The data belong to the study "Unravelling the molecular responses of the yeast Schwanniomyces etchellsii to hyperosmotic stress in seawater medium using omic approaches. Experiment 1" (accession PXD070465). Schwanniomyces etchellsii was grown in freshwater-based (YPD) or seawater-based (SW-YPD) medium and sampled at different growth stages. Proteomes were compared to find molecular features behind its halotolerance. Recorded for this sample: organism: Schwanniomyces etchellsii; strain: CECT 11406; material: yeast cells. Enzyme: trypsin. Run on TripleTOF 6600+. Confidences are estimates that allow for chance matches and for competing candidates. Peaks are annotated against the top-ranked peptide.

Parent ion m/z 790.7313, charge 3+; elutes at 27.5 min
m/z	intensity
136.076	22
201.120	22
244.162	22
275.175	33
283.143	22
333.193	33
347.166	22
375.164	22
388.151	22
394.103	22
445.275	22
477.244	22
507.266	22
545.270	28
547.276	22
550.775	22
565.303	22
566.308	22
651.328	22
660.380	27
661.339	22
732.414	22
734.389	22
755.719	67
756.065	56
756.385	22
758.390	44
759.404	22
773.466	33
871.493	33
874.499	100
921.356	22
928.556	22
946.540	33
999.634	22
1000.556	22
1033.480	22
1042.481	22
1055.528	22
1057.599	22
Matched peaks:
m/z 275.175: y2 +QK
m/z 660.380: y6
m/z 773.466: y7 +I
m/z 874.499: y8 +T
m/z 375.164: b3 +TC[+57.0215]L
m/z 545.270: b5 +LG
m/z 136.076: imm Y
Peptide call: TC[+57.0215]LLGC[+57.0215]GITTGYGAATITANVQK
Posterior probability: 0.90
Alternatives: none in contention
Elemental formula: C100H168N28O34S2
Theoretical neutral mass: 2369.1719 Da
Error: +0.1 ppm
Explained intensity: 23%
Backbone bonds with an ion: 6 of 22
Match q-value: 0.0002
Residues whose order the peaks leave open: T1-L3, L4-G5, C6-A15, T18-V21, Q22-K23